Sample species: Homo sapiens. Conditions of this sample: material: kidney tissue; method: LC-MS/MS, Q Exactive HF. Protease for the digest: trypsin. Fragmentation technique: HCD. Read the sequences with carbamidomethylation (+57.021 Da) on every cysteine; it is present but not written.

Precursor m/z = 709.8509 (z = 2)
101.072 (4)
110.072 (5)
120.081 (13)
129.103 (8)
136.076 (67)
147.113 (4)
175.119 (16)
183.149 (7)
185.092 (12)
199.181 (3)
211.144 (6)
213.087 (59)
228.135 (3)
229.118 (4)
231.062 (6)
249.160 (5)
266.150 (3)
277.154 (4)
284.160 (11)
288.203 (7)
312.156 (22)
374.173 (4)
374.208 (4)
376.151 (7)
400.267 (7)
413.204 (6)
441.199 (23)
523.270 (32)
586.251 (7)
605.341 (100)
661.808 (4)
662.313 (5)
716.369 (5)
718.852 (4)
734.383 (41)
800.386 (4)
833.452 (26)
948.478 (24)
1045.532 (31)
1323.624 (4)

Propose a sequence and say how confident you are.
[Gln->pyro-Glu]-QVYPDVEPGYLR 0.99

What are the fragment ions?
y1 175.119, y2 288.203, y5 605.341, y6 734.383, y7 833.452, y8 948.478, y9 1045.532, y9++ 523.270, b3 374.173, b5 586.251, y6-H2O 716.369, internal-PD-CO 185.092, internal-PD 213.087, internal-VE 229.118, internal-YL-CO 249.160, internal-YL 277.154, internal-PDV 312.156, internal-YPD 376.151, internal-PDVE 441.199, immonium Q 101.072, immonium Y 136.076

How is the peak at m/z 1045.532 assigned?
Assignment for m/z 1045.532: y9, i.e. the last 9 residues (PDVEPGYLR), charge 1+.

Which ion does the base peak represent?
Assignment for m/z 605.341: y5, i.e. the last 5 residues (PGYLR), charge 1+.

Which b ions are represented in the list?
b3 and b5.

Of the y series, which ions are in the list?
y1, y2, y5, y6, y7, y8 and y9.